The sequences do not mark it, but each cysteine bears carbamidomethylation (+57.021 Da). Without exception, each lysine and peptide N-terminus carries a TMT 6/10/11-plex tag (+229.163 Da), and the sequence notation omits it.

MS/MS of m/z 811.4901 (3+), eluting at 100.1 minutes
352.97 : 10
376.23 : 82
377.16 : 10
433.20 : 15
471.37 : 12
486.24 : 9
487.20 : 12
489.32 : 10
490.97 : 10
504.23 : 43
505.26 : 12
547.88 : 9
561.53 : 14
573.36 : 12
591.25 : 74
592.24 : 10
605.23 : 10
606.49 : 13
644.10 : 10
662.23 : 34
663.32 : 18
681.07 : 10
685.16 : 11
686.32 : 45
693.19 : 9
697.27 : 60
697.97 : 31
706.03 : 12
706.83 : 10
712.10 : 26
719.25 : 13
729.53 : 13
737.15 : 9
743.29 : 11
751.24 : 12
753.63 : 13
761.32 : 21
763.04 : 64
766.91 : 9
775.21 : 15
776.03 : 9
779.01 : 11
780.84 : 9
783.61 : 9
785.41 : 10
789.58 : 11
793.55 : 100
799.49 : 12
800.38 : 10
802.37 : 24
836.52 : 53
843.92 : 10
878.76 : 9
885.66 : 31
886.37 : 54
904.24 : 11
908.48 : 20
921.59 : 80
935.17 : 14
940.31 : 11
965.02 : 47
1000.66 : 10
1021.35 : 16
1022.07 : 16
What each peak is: 376.23 = y1, 921.59 = b15^2, 591.25 = y3, 763.04 = b12^2, 697.27 = b11-18^2, 886.37 = b14^2, 836.52 = b13^2, 965.02 = b16^2, 504.23 = y2, 662.23 = y4, 761.32 = y5, 908.48 = y6, 663.32 = y4+i, 1021.35 = y7, 606.49 = b9^2, 505.26 = y2+i, 487.20 = y2-17, 592.24 = y3+i, 377.16 = y1+i, 486.24 = b2 or y2-18
Sequences that fit:
  QQELLVSLATVIFVASQK (prob. 99%)
Precursor error: +1.2 ppm | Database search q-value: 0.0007 | Organism: Homo sapiens | Neutral mass: 2431.448 Da

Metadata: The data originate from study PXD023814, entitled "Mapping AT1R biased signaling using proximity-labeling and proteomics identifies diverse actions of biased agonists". Biological source: Homo sapiens. Conditions of this sample: material: cells (streptavidin-enriched proximity-labeled proteins); genotype: doxycycline-inducible AT1R-APEX overexpression; extract: biotin-streptavidin enrichment; method: TMT multiplexed labeling, Orbitrap. The digest was prepared with trypsin. Frag. method: CID. Expect fragment mass errors of up to 0.5 m/z.